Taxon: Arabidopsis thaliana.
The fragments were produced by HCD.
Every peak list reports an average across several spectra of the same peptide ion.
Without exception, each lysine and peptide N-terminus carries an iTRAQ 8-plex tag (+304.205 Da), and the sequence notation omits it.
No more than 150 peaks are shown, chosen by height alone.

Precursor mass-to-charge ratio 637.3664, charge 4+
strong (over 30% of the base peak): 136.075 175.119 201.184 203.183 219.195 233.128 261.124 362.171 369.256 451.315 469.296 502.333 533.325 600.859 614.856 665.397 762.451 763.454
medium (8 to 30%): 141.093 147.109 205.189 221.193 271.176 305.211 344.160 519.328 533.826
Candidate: KAEQYLADSGIPYTIIR [secure]
Modifications: only the fixed ones
Monoisotopic mass: 2545.4365 Da
Matched intensity: 72%
Bonds covered: 8 of 16
From protein: Uncharacterized protein At2g37660, chloroplastic (At2g37660, O80934)
Position in protein: 229-245
Residues the ladder does not order: A2-E3, L6-I11, T14-I16
Assignments:
y6	762.451
b4++	533.325
immonium Y	136.075
int. PY-CO	233.128
b5++	614.856
y1	175.119
b3++	469.296
b1++	369.256
int. PYT	362.171
y6 isotope	763.454
y4	502.333
y5	665.397
int. PY	261.124
b4++ isotope	533.826
int. PYT-H2O	344.160
tag ion	305.211
y2-NH3	271.176